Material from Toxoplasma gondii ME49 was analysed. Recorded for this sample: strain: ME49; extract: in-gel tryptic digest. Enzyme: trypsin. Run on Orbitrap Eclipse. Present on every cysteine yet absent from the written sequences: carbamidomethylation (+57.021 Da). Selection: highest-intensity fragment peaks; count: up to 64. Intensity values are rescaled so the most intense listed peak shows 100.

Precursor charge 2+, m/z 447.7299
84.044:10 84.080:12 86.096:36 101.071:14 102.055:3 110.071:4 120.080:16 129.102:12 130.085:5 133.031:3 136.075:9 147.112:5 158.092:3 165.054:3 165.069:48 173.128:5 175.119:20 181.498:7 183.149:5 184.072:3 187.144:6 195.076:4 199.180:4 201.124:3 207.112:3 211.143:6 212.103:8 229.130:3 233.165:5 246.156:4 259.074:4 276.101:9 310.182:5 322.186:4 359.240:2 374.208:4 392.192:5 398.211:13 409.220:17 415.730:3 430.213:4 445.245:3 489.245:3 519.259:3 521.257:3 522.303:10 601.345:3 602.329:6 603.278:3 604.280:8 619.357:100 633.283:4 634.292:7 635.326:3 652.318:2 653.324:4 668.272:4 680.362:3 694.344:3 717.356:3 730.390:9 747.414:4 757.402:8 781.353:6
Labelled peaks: 175.119: y1 +R; 246.156: y2 +A; 409.220: y3 +Y; 522.303: y4 +I; 619.357: y5 +P; 310.182: y5++; 747.414: y6 +Q; 374.208: y6++; 276.101: b2 +M[+15.9949]Q; 158.092: y1-NH3; 229.130: y2-NH3; 392.192: y3-NH3; 602.329: y5-NH3; 730.390: y6-NH3; 212.103: b2-CH4SO; 259.074: b2-NH3; 415.730: parent-CH4SO++; 183.149: int PI-CO; 211.143: int PI; 445.245: int PIYA; 84.044: imm(Q-NH3); 86.096: imm(L/I); 101.071: imm(Q); 136.075: imm(Y)
Likeliest peptide: M[+15.9949]QPIYAR
Certainty: 99%
Could also be: -
Elemental formula: C39H63N11O11S
Calculated monoisotopic mass: 893.4429 Da
Precursor mass error: +2.6 ppm
Bond coverage: 6 of 6
Source protein: RING-type E3 ubiquitin transferase (TGME49_305940, A0A125YUW2)
Organism: Toxoplasma gondii
Precursor neutral mass: 893.445 Da
Residues whose order the peaks leave open: none